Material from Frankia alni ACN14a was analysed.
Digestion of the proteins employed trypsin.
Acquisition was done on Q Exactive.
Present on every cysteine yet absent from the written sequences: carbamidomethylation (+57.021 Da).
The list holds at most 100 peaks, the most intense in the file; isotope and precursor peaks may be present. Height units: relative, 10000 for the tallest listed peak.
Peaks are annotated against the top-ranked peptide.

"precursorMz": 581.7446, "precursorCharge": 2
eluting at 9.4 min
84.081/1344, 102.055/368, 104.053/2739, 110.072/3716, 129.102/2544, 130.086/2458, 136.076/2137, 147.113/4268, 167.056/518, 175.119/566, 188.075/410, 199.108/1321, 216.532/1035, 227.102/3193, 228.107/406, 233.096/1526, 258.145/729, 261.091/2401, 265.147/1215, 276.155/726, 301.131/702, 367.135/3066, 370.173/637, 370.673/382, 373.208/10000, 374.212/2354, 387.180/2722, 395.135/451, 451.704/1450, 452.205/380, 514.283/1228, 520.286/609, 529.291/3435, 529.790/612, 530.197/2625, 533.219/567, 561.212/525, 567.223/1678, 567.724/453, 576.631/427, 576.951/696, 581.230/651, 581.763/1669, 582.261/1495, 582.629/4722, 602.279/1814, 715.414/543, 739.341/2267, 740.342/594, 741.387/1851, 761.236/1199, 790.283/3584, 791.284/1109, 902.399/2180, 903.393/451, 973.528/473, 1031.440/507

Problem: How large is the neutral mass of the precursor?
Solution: 1161.475 Da, obtained as 2 × (m/z − 1.00728).

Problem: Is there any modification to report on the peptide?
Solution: No, there is none to report.

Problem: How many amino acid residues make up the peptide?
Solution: Its length is 9 residues.

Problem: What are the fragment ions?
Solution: y1 +K at 147.113, y2 +E at 276.155, y3 +P at 373.208, y5 +ND at 602.279, y6 +H at 739.341, y6^2 at 370.173, y7 +Y at 902.399, y7^2 at 451.704, y8 +E at 1031.440, b2 +ME at 261.091, b4 +YH at 561.212, b6 +ND at 790.283, y1-H2O at 129.102, y1-NH3 at 130.086, y2-H2O at 258.145, a2 at 233.096, a4 at 533.219, int(PE-CO) at 199.108, int(PE) at 227.102, int(YH) at 301.131, int(HND) at 367.135, int(YHND) at 530.197, Imm-K-NH3 at 84.081, Imm-E at 102.055, Imm-M at 104.053, Imm-H at 110.072, Imm-Y at 136.076, int(PE) isotope at 228.107, y6^2 isotope at 370.673, y3 isotope at 374.212, y7^2 isotope at 452.205, y6 isotope at 740.342, b6 isotope at 791.284

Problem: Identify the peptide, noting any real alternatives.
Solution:
- MEYHNDPEK	high

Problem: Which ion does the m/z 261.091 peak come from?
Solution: The ion observed at m/z 261.091 is b2. It represents the first 2 residues (ME), charge 1+.

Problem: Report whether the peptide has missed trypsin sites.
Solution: Missed sites: 0.

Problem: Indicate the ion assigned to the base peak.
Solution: Ion y3 is the peak at m/z 373.208: the last 3 residues (PEK), charge 1+.

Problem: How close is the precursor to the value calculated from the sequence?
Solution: Referenced to the computed m/z of 581.7453, the error is -1.2 ppm.